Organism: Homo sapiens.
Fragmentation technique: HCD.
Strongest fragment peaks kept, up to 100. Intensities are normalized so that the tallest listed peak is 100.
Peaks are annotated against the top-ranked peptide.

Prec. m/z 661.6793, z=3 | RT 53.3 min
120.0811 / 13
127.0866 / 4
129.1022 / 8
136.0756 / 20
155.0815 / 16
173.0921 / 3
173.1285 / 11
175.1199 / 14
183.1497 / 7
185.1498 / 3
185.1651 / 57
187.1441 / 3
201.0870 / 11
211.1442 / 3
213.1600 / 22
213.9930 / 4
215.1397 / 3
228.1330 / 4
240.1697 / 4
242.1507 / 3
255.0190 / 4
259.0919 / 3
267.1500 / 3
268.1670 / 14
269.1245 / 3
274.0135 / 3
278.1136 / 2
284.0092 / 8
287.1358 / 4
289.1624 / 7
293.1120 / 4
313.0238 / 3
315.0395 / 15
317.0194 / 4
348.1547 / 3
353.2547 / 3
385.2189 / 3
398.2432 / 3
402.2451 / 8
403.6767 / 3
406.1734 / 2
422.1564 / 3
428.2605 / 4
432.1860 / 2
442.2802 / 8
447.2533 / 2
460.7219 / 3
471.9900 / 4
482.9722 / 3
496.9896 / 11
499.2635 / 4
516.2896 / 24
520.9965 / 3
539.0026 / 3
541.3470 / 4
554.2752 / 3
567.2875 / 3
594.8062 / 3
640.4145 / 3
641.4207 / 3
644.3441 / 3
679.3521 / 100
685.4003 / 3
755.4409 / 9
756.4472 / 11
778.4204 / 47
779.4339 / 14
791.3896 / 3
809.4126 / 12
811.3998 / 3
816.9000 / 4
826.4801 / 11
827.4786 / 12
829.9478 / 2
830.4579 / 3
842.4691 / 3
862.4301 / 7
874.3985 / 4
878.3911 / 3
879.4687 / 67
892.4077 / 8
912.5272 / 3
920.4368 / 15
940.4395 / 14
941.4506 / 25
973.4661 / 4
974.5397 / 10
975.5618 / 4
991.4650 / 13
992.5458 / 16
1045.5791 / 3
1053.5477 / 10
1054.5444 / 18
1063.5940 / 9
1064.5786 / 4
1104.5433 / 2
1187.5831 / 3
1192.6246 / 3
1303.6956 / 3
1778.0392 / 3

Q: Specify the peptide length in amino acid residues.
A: Peptide length = 18 residues.

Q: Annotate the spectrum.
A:
y1 175.1199
y2 289.1624
y3 402.2451
y4 516.2896
y5 679.3521
y6 778.4204
y7 879.4687
y8 992.5458
y9 1063.5940
y10 1192.6246
b2 213.1600
b5 398.2432
b8 791.3896
b9 920.4368
b10 991.4650
b11 1104.5433
y3-NH3 385.2189
y4-NH3 499.2635
y7-NH3 862.4301
y8-H2O 974.5397
y9-H2O 1045.5791
b7-H2O 644.3441
b10-H2O 973.4661
b12-H2O 1187.5831
a2 185.1651
AT-H2O internal 155.0815
AT internal 173.0921
LT-CO internal 187.1441
EA internal 201.0870
LT internal 215.1397
NL internal 228.1330
EE internal 259.0919
YN internal 278.1136
GGAT internal 287.1358
YE internal 293.1120
YEE internal 422.1564
Y immonium 136.0756

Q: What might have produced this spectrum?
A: VIGGATYEEALTVYNLNR (high)

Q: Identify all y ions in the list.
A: y1, y2, y3, y4, y5, y6, y7, y8, y9 and y10.